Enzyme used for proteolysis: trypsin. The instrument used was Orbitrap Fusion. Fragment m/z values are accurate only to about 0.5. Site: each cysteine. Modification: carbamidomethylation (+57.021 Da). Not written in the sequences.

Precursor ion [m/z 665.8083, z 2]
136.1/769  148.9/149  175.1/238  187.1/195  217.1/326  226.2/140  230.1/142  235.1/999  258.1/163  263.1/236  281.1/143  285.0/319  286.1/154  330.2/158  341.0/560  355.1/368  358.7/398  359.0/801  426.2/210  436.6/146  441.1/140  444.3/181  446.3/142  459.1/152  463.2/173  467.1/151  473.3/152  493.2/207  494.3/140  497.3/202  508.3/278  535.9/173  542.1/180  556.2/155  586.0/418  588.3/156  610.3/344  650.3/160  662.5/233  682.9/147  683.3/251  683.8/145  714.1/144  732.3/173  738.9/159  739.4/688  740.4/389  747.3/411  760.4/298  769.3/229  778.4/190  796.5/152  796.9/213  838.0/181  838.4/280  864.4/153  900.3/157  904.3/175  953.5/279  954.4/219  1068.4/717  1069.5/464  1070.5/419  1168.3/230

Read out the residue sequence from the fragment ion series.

The precursor's neutral mass is 1329.602 Da, given m/z 665.8083 and charge 2+.

y-ion series, C-terminus onward, starting at 19.018 (water plus a proton):
y1 175.1: +156.1 = R
y3 463.2: +288.1 = a gap (could be C(+57.02) + K/Q, in either order)
y4 610.3: +147.1 = F
y5 739.4: +129.1 = E
y6 838.4: +99.0 = V
y7 953.5: +115.1 = D
y8 1068.4: +114.9 = D
Step from the last y ion to MH+: 262.2 = a gap (could be D + F, or D + M(+15.99), or M + M, or V + Y, in either order)

Reading the b ions from the N-terminus, with a proton (1.007) as the start:
b2 263.1: +262.1 = a gap (could be D + F, or D + M(+15.99), or M + M, or V + Y, in either order)
b4 493.2: +230.1 = a gap (could be D + D, or E + T, or M + V, in either order)

Combined: [262.1]DDVEF[288.1]R. These steps give only the mass of each gap.

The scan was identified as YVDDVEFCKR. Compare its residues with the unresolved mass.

262.1 Da is YV, whose residues add up to 262.132.
288.1 Da is C[Carbamidomethyl]K, whose residues add up to 288.126.
Peptide mass: 1329.602 Da (calculated).

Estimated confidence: very high
Assigned peaks:
mz,ion
235.1,a2
1068.4,y8
739.4,y5
1069.5,y8 isotope
740.4,y5 isotope
610.3,y4
838.4,y6
953.5,y7
175.1,y1
263.1,b2
493.2,b4
463.2,y3